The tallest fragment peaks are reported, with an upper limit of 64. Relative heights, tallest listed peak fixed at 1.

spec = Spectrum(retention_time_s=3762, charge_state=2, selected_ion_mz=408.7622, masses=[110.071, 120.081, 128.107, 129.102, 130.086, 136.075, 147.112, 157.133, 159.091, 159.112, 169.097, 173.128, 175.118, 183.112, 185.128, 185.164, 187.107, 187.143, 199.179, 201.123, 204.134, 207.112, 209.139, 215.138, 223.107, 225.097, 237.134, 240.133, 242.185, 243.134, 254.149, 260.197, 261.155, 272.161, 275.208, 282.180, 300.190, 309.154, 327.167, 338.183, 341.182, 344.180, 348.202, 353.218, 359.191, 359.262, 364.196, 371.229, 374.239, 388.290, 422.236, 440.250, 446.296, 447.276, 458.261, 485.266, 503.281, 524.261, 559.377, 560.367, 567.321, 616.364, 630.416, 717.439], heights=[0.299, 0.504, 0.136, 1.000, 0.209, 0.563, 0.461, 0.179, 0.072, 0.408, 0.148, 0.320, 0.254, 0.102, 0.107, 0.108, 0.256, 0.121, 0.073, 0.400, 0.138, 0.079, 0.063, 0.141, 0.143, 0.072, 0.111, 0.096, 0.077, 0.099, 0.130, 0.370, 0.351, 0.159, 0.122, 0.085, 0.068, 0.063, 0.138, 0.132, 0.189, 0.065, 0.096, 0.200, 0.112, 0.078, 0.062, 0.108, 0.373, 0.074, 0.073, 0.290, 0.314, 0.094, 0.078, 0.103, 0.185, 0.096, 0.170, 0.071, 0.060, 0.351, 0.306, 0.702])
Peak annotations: y1-H2O at 129.102, y1-NH3 at 130.086, y1 at 147.112, a2 at 159.112, b2-H2O at 169.097, b2 at 187.107, y4-NH3^2+ at 215.138, b3-H2O at 240.133, y2-H2O at 242.185, internal SAI-H2O at 254.149, y2 at 260.197, internal SAI at 272.161, internal ISV-H2O at 282.180, internal ISV at 300.190, b4-H2O at 353.218, internal SAIS at 359.191, y3 at 359.262, b4 at 371.229, b5-H2O at 440.250, y4 at 446.296, b5 at 458.261, y5 at 559.377, y6 at 630.416
Rank 1: VSAISVIK
Match probability: 99%
Chemical formula: C37H69N9O11; Monoisotopic mass: 815.5117 Da; Precursor error: -2.2 ppm; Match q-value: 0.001; Protein: EF-hand domain-containing protein (DPMN_031890, A0A9D4RIF1); Location: 503-510; Measured neutral mass: 815.510 Da

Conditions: Organism: Dreissena rostriformis bugensis. The sample: material: digestive gland. Proteolysis was carried out with trypsin. Mass spectrometer used: Q Exactive HF-X.